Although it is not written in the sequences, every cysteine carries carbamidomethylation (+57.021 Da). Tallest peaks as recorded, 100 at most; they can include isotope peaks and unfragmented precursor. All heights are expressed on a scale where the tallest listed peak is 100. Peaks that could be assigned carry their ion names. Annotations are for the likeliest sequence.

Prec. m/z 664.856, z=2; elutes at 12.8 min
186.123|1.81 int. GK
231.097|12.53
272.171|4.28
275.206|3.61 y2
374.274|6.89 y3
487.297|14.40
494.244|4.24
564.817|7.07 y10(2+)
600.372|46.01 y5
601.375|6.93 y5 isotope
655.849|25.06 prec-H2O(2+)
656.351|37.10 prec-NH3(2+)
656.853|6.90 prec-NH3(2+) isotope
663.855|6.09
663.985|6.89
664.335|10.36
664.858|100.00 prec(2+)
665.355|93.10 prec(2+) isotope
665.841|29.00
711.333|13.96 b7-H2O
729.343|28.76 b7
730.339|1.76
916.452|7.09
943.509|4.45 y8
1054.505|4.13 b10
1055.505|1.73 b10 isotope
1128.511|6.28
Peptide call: EAGKEVDPEVKK (prob. 90%)
Calculated monoisotopic mass: 1327.6983 Da; Share of listed intensity explained: 79%; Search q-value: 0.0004; Neutral mass: 1327.697 Da; Order not shown by the fragments: E1-A2, G3-K4, E5-D7, P8-E9

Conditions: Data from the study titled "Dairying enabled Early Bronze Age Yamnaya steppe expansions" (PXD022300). Conditions of this sample: organism: Homo sapiens; material: dental calculus (ancient). Digest: trypsin. Instrument | Q Exactive HF.